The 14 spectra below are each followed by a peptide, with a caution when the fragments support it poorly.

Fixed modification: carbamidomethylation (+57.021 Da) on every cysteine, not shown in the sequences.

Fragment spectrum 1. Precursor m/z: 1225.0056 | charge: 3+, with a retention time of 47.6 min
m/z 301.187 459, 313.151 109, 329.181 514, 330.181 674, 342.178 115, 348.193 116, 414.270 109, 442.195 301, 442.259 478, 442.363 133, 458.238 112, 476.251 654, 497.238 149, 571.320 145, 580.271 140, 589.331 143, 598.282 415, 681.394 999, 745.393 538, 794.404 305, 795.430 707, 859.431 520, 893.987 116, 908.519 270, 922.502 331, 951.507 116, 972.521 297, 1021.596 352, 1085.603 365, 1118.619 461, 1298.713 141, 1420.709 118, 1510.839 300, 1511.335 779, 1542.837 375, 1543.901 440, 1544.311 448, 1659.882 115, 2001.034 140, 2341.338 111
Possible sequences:
  FTVQIPPSQSTPVKPVPATTAVQNVLINPSM[+15.9949]IGPK (0.90)
Chemical formula: C166H274N42O49S
Calculated monoisotopic mass: 3671.9961 Da
Explained peaks: y3 (301.187), int(PSQ) (313.151), int(TVQ) (329.181), b3-H2O (330.181), int(VQN) (342.178), b3 (348.193), y4 (414.270), b4-H2O (458.238), b4 (476.251), int(PPSQS) (497.238), b5-H2O (571.320), b5 (589.331), int(PPSQST) (598.282), y7-CH4SO (681.394), y7 (745.393), b15-H2O++ (795.430), y8 (859.431), b17-NH3++ (893.987), y9-CH4SO (908.519), y9 (972.521), y10 (1085.603), y12 (1298.713), b14 (1510.839), y30++ (1542.837)

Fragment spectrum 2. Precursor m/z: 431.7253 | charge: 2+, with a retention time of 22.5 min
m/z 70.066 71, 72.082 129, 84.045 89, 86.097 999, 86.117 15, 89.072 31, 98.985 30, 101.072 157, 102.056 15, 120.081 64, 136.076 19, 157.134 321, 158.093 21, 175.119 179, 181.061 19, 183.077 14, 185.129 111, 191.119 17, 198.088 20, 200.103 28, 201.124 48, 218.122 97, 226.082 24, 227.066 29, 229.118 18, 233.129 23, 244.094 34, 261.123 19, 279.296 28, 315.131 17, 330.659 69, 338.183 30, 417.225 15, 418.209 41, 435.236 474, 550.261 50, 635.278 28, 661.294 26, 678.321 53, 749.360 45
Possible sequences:
  LAQDPYR (0.99)
Chemical formula: C38H59N11O12
Calculated monoisotopic mass: 861.4345 Da
Explained peaks: imm P (70.066), imm Q-NH3 (84.045), imm L/I (86.097), imm Q (101.072), imm Y (136.076), a2 (157.134), y1-NH3 (158.093), y1 (175.119), b2 (185.129), int(AQ) (200.103), int(PY-CO) (233.129), int(QD) (244.094), int(PY) (261.123), int(AQD) (315.131), y5-H2O++ (330.659), y2 (338.183), y3-H2O (417.225), y3-NH3 (418.209), y3 (435.236), y4 (550.261), y5-NH3 (661.294), y5 (678.321), y6 (749.360)

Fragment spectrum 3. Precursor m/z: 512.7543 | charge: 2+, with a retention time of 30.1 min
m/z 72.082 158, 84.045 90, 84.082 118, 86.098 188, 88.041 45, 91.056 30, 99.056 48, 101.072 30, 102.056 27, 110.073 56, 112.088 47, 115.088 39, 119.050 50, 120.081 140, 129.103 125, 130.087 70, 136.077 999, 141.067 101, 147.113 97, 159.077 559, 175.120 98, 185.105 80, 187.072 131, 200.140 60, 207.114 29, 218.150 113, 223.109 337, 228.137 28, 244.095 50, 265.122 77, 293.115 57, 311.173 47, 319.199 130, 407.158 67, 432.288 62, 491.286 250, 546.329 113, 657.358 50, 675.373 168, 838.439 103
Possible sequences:
  DAYENLTAK (0.99)
Chemical formula: C44H69N11O17
Calculated monoisotopic mass: 1023.4873 Da
Explained peaks: imm E-H2O (84.045), imm K-NH3 (84.082), imm L/I (86.098), a1 (88.041), imm E (102.056), y1-H2O (129.103), y1-NH3 (130.087), imm Y (136.077), y1 (147.113), a2 (159.077), b2 (187.072), y2-H2O (200.140), y2 (218.150), int(NL) (228.137), int(EN) (244.095), int(YE-CO) (265.122), int(YE) (293.115), y3 (319.199), int(YEN) (407.158), y4 (432.288), y5 (546.329), y6-H2O (657.358), y6 (675.373), y7 (838.439)

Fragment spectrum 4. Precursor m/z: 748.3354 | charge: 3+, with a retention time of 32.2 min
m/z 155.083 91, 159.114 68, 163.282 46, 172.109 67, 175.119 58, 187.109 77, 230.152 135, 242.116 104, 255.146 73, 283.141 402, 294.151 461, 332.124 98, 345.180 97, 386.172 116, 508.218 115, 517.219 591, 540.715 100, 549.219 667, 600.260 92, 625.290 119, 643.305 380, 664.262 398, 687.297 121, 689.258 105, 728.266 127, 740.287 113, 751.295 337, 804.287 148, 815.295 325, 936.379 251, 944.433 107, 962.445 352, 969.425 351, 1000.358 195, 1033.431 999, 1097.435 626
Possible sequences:
  VSGSATGTVSDLAPGQSGM[+15.9949]DDM[+15.9949]K (0.90)
Chemical formula: C88H147N25O39S2
Calculated monoisotopic mass: 2241.9729 Da
Explained peaks: a2 (159.114), b2 (187.109), y2-CH4SO (230.152), int(PGQ) (283.141), y2 (294.151), y3-CH4SO (345.180), y10-CH4SO++ (517.219), y10-NH3++ (540.715), y10++ (549.219), b8-H2O (643.305), y6-CH4SO (664.262), y6 (728.266), y7-CH4SO (751.295), y7 (815.295), y9-CH4SO (936.379), b11-H2O (944.433), b11 (962.445), y9 (1000.358), y10-CH4SO (1033.431), y10 (1097.435)

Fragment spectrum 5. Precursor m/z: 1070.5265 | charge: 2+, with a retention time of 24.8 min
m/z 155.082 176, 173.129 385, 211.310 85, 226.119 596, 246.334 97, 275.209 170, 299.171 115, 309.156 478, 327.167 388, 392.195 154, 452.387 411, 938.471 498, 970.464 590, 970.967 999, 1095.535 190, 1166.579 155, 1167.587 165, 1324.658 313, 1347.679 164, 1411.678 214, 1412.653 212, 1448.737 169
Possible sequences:
  TVPGATTTSSAATETM[+15.9949]ENVKK (0.90)
Chemical formula: C87H150N24O36S
Calculated monoisotopic mass: 2139.0365 Da
Explained peaks: a2 (173.129), int(PGA) (226.119), y2 (275.209), int(PGAT) (327.167), y19-CH4SO++ (938.471), y19++ (970.464), y19++ M+1 (970.967), y9 (1095.535), y10 (1166.579), y10 M+1 (1167.587), y12 (1324.658), y13-CH4SO (1347.679), y13 (1411.678), y14-CH4SO (1448.737)

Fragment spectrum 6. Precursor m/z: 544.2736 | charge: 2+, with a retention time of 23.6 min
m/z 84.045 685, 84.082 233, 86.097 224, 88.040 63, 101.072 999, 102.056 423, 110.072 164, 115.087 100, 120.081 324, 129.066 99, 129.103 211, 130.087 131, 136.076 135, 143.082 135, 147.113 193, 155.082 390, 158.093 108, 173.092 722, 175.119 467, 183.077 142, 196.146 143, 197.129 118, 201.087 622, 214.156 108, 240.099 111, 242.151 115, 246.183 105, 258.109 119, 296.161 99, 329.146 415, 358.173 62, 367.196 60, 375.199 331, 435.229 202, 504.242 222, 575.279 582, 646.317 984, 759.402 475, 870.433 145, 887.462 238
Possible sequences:
  AEQLAAEAER (0.99)
Chemical formula: C44H74N14O18
Calculated monoisotopic mass: 1086.5306 Da
Explained peaks: imm E-H2O (84.045), imm L/I (86.097), imm Q (101.072), imm E (102.056), int(AA-CO) (115.087), int(AA) (143.082), y1-NH3 (158.093), a2 (173.092), y1 (175.119), b2-H2O (183.077), b2 (201.087), int(QL-CO) (214.156), int(EQ-H2O) (240.099), int(QL) (242.151), int(EQ) (258.109), b3 (329.146), y3-NH3 (358.173), y3 (375.199), y8-H2O++ (435.229), y4 (504.242), y5 (575.279), y6 (646.317), y7 (759.402), y8-NH3 (870.433), y8 (887.462)

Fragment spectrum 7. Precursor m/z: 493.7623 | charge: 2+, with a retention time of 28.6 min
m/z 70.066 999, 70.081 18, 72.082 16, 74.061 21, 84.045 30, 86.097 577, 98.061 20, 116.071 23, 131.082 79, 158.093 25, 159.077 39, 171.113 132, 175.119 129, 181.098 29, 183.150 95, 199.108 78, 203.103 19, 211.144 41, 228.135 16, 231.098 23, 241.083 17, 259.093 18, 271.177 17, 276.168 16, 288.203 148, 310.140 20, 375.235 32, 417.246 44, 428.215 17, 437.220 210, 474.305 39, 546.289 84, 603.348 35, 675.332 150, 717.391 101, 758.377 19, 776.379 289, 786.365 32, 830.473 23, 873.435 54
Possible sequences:
  LPTEEEIR (0.99)
Chemical formula: C42H71N11O16
Calculated monoisotopic mass: 985.5080 Da
Explained peaks: imm P (70.066), imm T (74.061), imm E-H2O (84.045), imm L/I (86.097), y1-NH3 (158.093), int(PT-CO) (171.113), y1 (175.119), int(PT-H2O) (181.098), a2 (183.150), int(PT) (199.108), int(TE-CO) (203.103), b2 (211.144), int(TE) (231.098), int(EE-H2O) (241.083), int(EE) (259.093), y2-NH3 (271.177), y2 (288.203), y3 (417.246), y7-H2O++ (428.215), y7++ (437.220), y4 (546.289), y5 (675.332), y6 (776.379), y7 (873.435)

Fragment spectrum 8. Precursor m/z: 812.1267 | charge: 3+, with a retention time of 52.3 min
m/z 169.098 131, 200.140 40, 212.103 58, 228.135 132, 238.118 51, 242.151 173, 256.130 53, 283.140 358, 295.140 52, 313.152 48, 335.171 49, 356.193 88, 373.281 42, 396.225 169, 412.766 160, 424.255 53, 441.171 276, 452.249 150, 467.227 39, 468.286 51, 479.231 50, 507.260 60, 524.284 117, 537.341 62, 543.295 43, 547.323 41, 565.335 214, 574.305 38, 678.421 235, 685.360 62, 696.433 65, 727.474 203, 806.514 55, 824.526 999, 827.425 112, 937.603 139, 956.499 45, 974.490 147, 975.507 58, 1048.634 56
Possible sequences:
  APNTTTIQFPANLQLPPGTVLIK (0.90)
Chemical formula: C112H184N28O32
Calculated monoisotopic mass: 2433.3631 Da
Explained peaks: b2 (169.098), int(NL-CO) (200.140), int(PN) (212.103), int(NL) (228.135), int(PGT-H2O) (238.118), int(IQ) (242.151), int(PGT) (256.130), b3 (283.140), int(PNT-H2O) (295.140), int(PNT) (313.152), int(NLQ) (356.193), y3 (373.281), int(PANL) (396.225), y8++ (412.766), int(PPGTV) (452.249), b5-H2O (467.227), int(PANLQ) (524.284), int(PPGTVL) (565.335), y7 (727.474), y8-H2O (806.514), y8 (824.526), b8 (827.425), y9 (937.603), b9 (974.490), y10-NH3 (1048.634)

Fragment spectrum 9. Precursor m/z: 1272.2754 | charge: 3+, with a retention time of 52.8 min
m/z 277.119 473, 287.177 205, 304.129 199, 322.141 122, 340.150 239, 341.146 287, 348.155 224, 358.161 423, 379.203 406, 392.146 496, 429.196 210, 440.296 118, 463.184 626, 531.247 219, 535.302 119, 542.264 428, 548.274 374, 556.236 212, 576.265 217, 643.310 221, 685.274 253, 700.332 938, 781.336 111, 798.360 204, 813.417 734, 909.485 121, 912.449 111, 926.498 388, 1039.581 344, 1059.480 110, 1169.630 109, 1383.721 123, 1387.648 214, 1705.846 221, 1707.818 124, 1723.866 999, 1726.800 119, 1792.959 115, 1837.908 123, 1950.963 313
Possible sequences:
  AFEDLETDDFTTATGHINLPENSQELLLGTYMTK (0.90)
Chemical formula: C167H256N40O60S
Calculated monoisotopic mass: 3813.7931 Da
Explained peaks: int(FE) (277.119), int(GTY-H2O) (304.129), int(GTY) (322.141), int(EDL-H2O) (340.150), int(PEN) (341.146), b3 (348.155), int(EDL) (358.161), y3 (379.203), int(FED) (392.146), b4 (463.184), y4 (542.264), a5 (548.274), int(PENSQ) (556.236), b5 (576.265), y5 (643.310), int(PENSQE) (685.274), y6 (700.332), y7 (813.417), y8-NH3 (909.485), y8 (926.498), y9 (1039.581), y12 (1383.721), y15-H2O (1705.846), y15 (1723.866), y17 (1950.963)

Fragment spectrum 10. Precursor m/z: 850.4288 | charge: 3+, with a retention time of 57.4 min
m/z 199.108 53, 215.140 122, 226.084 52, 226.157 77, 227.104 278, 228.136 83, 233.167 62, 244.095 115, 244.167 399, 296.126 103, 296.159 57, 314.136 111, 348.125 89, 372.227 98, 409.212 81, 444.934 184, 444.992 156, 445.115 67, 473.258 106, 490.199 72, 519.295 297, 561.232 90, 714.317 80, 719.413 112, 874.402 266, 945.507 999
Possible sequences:
  ELAAEM[+15.9949]AAAFLNENLPESIFGAPK (0.90)
Chemical formula: C114H177N27O37S
Calculated monoisotopic mass: 2548.2519 Da
Explained peaks: int(PE-CO) (199.108), a2 (215.140), int(NE-H2O) (226.084), y2-H2O (226.157), int(PE) (227.104), int(LN) (228.136), int(NE) (244.095), y2 (244.167), int(PES-H2O) (296.126), b3-H2O (296.159), int(PES) (314.136), int(AEM[+15.9949]) (348.125), y4 (372.227), y9++ (473.258), y5 (519.295), b7-H2O (714.317), y7 (719.413), b9 (874.402), y9 (945.507)

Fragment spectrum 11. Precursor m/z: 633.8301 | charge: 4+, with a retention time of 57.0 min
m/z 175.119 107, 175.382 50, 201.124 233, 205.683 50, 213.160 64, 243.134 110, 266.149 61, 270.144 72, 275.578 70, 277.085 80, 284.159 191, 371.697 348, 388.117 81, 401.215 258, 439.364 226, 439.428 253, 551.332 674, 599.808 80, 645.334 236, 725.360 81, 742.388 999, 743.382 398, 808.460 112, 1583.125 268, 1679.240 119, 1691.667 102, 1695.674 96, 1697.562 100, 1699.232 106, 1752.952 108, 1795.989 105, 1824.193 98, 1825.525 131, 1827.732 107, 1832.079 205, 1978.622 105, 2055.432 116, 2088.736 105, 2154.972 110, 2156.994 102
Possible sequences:
  LSTVASTDILATVLEEM[+15.9949]PPFPER (0.60)
Explained peaks: y1 (175.119), b2 (201.124), b3-H2O (284.159), y6++ (371.697), y3 (401.215), y5 (645.334), y6-NH3 (725.360), y6 (742.388)

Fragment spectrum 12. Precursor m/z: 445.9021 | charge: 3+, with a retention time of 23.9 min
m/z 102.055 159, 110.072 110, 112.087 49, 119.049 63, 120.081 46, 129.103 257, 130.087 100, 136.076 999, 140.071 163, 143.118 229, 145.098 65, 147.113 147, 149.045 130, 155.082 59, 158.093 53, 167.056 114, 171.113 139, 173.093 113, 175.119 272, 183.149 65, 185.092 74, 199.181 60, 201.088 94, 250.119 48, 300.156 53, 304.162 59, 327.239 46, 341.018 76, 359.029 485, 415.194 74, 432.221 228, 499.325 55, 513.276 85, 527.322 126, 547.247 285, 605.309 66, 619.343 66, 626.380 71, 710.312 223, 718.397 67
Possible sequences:
  KVVAEVYDQER (0.99)
Chemical formula: C58H94N16O20
Calculated monoisotopic mass: 1334.6830 Da
Explained peaks: imm E (102.055), imm R-NH3 (112.087), imm Y (136.076), int(VA-CO) (143.118), y1-NH3 (158.093), int(VA) (171.113), int(AE-CO) (173.093), y1 (175.119), int(AE) (201.088), int(VAE) (300.156), y2 (304.162), b3 (327.239), y3-NH3 (415.194), y3 (432.221), a5 (499.325), b5 (527.322), y4 (547.247), y5 (710.312)

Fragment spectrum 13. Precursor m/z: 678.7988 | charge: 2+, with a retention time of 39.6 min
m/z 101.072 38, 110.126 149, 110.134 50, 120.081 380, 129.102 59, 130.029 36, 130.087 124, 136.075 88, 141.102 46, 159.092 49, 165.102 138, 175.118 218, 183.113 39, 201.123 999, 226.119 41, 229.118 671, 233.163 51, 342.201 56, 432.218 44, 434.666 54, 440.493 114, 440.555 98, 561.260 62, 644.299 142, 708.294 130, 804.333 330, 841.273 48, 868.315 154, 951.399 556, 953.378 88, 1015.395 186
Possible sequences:
  DLIFCM[+15.9949]EQER (0.99)
Chemical formula: C56H89N15O20S2
Calculated monoisotopic mass: 1355.5850 Da
Explained peaks: imm Q (101.072), imm F (120.081), y1 (175.118), a2 (201.123), b2 (229.118), b3 (342.201), y3 (432.218), y6++ (434.666), y4 (561.260), y5-CH4SO (644.299), y5 (708.294), y7-CH4SO (951.399), y7 (1015.395)

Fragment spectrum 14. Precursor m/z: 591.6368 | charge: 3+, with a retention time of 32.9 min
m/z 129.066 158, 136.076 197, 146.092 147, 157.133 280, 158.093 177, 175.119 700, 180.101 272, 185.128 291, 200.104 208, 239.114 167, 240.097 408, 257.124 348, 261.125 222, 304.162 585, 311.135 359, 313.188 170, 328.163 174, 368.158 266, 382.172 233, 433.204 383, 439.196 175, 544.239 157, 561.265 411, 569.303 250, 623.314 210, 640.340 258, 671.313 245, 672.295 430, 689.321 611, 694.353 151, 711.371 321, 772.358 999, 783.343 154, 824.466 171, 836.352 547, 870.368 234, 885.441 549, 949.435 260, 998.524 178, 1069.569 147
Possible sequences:
  LAQQQAALLM[+15.9949]QQEER (0.99)
Chemical formula: C73H125N23O26S
Calculated monoisotopic mass: 1771.8887 Da
Explained peaks: a2 (157.133), y1-NH3 (158.093), y1 (175.119), b2 (185.128), int(AQ) (200.104), int(QQ) (257.124), int(LM[+15.9949]) (261.125), y2 (304.162), b3 (313.188), int(AQQ) (328.163), y3 (433.204), y4-NH3 (544.239), y4 (561.265), b5 (569.303), b6-NH3 (623.314), b6 (640.340), y5-H2O (671.313), y5-NH3 (672.295), y5 (689.321), b7-NH3 (694.353), b7 (711.371), y6-CH4SO (772.358), b8 (824.466), y6 (836.352), y7-CH4SO (885.441), y7 (949.435), y8-CH4SO (998.524), y9-CH4SO (1069.569)

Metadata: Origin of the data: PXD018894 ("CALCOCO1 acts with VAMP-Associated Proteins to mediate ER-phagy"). The sample was obtained from Homo sapiens. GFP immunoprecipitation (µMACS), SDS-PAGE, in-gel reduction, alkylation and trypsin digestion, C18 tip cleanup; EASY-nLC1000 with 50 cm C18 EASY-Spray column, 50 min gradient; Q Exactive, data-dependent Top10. Conditions of this sample: strain: Flp-In T-REx HEK293; material: cell lysate; genotype: stable expression of EGFP-CALCOCO1; treatment: bait: EGFP-CALCOCO1; extract: GFP immunoprecipitate. Digest: trypsin. The instrument was Q Exactive, and the fragmentation method was HCD.